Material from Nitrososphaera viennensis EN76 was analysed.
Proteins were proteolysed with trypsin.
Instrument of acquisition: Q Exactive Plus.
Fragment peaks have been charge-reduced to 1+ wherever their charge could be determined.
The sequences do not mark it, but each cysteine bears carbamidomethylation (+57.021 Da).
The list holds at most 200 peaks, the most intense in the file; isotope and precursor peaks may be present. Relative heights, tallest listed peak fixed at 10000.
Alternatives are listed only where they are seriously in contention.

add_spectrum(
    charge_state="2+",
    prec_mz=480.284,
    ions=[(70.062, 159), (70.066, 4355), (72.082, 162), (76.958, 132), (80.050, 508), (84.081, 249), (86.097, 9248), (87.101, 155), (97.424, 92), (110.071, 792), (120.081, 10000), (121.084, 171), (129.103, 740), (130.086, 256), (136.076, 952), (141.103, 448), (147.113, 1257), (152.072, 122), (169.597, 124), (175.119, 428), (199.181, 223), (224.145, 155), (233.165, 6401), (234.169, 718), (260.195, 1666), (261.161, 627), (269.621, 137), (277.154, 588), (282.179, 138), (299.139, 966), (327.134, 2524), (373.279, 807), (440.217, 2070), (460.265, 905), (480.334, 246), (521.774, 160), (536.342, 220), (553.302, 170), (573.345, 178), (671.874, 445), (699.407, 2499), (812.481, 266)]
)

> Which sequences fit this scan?
FIYYIIK
Conf.: 99%
Next best: none in contention

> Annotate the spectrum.
84.081 immonium K-NH3, 86.097 immonium L/I, 87.101 immonium L/I+i, 120.081 immonium F, 121.084 immonium F+i, 129.103 y1-H2O, 130.086 y1-NH3, 136.076 immonium Y, 147.113 y1, 233.165 a2, 234.169 a2+i, 260.195 y2, 261.161 b2, 277.154 internal IY, 299.139 internal YY-CO, 327.134 internal YY, 373.279 y3, 440.217 internal IYY, 536.342 y4, 553.302 internal IYYI, 699.407 y5, 812.481 y6

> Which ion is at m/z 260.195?
The annotation at m/z 260.195 is y2, which stands for the last 2 residues (IK), charge 1+.